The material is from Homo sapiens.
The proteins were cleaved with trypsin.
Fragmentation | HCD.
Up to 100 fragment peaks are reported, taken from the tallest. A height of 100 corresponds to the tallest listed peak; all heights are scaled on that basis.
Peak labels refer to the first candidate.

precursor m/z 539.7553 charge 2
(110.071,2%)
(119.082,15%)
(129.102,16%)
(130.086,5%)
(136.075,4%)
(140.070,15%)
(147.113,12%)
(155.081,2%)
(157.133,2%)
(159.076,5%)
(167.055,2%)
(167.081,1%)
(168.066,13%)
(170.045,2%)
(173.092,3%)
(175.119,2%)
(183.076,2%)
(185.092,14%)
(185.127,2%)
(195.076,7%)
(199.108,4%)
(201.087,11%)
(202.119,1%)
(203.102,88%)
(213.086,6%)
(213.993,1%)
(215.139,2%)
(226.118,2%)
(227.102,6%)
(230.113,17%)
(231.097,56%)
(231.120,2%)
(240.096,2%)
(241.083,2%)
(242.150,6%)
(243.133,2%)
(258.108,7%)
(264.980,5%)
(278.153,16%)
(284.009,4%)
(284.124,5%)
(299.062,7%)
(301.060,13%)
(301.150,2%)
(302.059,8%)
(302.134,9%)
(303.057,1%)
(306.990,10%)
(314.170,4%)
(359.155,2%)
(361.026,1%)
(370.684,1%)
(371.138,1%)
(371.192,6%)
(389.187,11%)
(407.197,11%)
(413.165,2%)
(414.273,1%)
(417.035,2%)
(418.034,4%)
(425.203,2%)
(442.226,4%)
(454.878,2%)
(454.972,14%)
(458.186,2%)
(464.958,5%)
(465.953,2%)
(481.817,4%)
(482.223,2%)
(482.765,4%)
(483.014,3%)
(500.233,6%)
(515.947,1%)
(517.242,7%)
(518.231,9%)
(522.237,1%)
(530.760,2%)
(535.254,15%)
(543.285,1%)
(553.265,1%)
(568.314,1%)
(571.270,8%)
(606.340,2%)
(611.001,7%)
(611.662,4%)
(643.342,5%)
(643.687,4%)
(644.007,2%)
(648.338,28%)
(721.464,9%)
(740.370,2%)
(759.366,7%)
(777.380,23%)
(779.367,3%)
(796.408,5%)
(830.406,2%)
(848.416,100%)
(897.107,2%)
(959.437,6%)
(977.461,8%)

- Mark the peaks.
  848.416 [y7], 203.102 [a2], 231.097 [b2], 648.338 [y5], 777.380 [y6], 230.113 [internal QE-28], 129.102 [y1-18], 278.153 [y2], 535.254 [y4], 147.113 [y1], 389.187 [y3-18], 201.087 [internal Q[Deamidated]A], 407.197 [y3], 302.134 [b3], 518.231 [y4-17], 977.461 [y8], 759.366 [y6-18], 517.242 [y4-18], 258.108 [internal QE], 213.086 [b2-18], 500.233 [internal EIQE], 242.150 [internal IQ], 371.192 [internal EIQ], 130.086 [y1-17], 284.124 [b3-18], 314.170 [internal AEI], 442.226 [internal AEIQ], 173.092 [internal Q[Deamidated]A-28], 243.133 [internal EI], 830.406 [y7-18], 240.096 [internal QE-18], 413.165 [b4-18], 215.139 [internal EI-28]

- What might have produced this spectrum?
  TQ[Deamidated]AEIQEMK
Match probability: 99%
Other contenders: none found